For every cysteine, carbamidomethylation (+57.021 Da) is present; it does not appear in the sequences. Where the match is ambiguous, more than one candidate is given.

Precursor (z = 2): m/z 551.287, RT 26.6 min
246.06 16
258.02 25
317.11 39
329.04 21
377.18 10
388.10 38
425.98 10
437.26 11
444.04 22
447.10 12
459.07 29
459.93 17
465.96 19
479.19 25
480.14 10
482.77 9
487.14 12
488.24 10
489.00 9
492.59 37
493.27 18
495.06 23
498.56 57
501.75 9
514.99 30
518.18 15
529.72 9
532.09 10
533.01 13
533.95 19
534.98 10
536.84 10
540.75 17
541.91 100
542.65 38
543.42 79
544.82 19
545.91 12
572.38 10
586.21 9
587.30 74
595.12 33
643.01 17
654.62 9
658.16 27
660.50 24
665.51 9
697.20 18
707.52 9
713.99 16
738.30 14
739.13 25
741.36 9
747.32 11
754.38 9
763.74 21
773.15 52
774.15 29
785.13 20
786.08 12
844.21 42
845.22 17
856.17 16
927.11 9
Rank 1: SGLADAQAAAAR - 99%
Theoretical neutral mass: 1100.5574 Da | Share of listed intensity explained: 47% | Precursor neutral mass: 1100.559 Da | Order not shown by the fragments: S1-G2, A11-R12
What each peak is: y2 at 246.06; b3 at 258.02; y3 at 317.11; b4 at 329.04; y4 at 388.10; b5-H2O at 425.98; b5 at 444.04; y5 at 459.07; y10²⁺ at 479.19; b6 at 514.99; precursor-H2O²⁺ at 541.91; y6 at 587.30; y7 at 658.16; b8-NH3 at 697.20; y8 at 773.15; y8 isotope at 774.15; b9 at 785.13; b9 isotope at 786.08; y9 at 844.21; y9 isotope at 845.22; b10 at 856.17

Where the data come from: Enzyme used for proteolysis: trypsin. Spectra were acquired by CID fragmentation. Low-resolution MS/MS; allow 0.5 m/z on fragment masses.